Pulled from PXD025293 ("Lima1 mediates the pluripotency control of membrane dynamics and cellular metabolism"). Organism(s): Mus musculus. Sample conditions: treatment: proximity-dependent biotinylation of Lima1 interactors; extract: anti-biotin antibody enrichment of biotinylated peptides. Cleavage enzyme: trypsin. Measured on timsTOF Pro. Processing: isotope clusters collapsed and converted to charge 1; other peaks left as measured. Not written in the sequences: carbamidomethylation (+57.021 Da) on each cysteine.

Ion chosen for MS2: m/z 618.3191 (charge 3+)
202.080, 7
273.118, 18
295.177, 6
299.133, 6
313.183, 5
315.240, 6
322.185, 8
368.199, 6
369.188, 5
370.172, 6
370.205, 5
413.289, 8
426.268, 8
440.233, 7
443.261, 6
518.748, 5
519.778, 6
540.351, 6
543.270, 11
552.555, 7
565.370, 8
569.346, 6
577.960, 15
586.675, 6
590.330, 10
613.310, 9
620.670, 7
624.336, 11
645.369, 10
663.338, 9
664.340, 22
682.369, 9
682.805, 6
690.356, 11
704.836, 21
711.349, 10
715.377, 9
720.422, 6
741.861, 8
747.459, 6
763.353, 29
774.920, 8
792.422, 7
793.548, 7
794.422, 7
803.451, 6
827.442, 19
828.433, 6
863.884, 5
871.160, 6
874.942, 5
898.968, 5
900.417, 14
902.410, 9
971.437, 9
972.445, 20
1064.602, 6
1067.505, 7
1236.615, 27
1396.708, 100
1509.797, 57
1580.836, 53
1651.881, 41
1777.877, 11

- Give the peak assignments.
  763.35 (y5), 900.42 (y6), 971.44 (y7), 663.34 (y10(2+)), 1396.71 (y11), 1509.80 (y12), 1580.84 (y13), 1651.88 (y14), 202.08 (b2), 273.12 (b3), 1067.51 (y8-NH3), 690.36 (y11-NH3(2+)), 874.94 (y15-NH3(2+)), 624.34 (b7-NH3), 313.18 (internal ALQ), 322.19 (internal LAH), 370.21 (internal NAAL), 426.27 (internal LALQ)

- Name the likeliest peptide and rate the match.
  SNAALALQLAHCWLER (confidence 99%)